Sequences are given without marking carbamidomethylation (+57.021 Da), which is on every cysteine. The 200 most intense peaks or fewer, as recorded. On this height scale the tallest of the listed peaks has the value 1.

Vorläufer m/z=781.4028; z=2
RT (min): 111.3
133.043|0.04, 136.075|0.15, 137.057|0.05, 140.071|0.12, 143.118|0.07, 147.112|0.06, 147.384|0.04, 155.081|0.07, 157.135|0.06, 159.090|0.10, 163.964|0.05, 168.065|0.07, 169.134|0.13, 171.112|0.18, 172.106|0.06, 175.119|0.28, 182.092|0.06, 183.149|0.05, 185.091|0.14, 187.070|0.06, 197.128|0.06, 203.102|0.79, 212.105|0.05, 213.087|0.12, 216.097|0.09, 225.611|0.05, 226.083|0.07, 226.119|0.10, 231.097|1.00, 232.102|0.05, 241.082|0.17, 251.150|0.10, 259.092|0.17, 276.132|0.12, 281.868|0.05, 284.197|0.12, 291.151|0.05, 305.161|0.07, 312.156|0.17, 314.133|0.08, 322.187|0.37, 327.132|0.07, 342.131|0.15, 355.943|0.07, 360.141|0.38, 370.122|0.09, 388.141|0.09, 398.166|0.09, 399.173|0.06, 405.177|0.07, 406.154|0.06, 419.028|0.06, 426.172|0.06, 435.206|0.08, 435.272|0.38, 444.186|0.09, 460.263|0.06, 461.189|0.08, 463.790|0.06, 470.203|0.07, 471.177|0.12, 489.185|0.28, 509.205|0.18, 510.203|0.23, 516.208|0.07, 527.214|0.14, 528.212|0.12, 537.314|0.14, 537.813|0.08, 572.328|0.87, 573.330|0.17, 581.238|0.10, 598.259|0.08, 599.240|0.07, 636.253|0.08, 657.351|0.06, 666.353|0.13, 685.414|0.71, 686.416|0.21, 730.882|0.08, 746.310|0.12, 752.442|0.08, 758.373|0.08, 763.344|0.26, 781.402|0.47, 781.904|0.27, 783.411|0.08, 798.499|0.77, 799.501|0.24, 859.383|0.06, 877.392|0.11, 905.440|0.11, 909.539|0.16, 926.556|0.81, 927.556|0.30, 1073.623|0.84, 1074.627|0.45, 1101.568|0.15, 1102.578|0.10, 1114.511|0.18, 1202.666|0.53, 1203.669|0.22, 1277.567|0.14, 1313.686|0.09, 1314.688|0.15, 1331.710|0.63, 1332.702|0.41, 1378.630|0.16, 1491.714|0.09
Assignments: y1 +R 175.119 | y2 +F 322.187 | y3 +I 435.272 | y4 +H 572.328 | y5 +L 685.414 | y6 +L 798.499 | y7 +Q 926.556 | y8 +F 1073.623 | y8++ 537.314 | y9 +E 1202.666 | y10 +E 1331.710 | y10++ 666.353 | y11++ +E 730.882 | b2 +TE 231.097 | b3 +E 360.141 | b4 +E 489.185 | b5 +F 636.253 | b7 +QL 877.392 | y2-NH3 305.161 | y7-NH3 909.539 | y10-NH3 1314.688 | y10-H2O++ 657.351 | b2-H2O 213.087 | b3-H2O 342.131 | b4-H2O 471.177 | b7-H2O 859.383 | a2 203.102 | a4 461.189 | parent++ 781.402 | int EE-H2O 241.082 | int LH 251.150 | int EE 259.092 | int FQ 276.132 | int EFQ 405.177 | b2 13C 232.102 | y8++ 13C 537.813 | y4 13C 573.330 | y5 13C 686.416 | parent++ 13C 781.904 | y6 13C 799.501 | y7 13C 927.556 | y8 13C 1074.627 | y9 13C 1203.669 | y10 13C 1332.702
Proposed sequence: TEEEFQLLHIFR - almost certain
Mods: none
Theoretical neutral mass: 1560.7936 Da
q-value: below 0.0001
Taxon: Homo sapiens
Precursor neutral mass: 1560.791 Da

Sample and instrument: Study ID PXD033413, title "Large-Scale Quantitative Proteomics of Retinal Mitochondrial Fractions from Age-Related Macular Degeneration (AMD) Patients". Origin (species): Homo sapiens. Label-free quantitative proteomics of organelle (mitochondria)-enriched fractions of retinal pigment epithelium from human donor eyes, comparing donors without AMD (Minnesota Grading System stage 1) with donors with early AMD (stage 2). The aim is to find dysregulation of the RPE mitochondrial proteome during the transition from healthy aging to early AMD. Experimental condition: material: retinal pigment epithelium, organelle-enriched fraction; clinical group: early AMD (Minnesota Grading System stage 2). The protease used was trypsin. Data were collected on Orbitrap Fusion Lumos.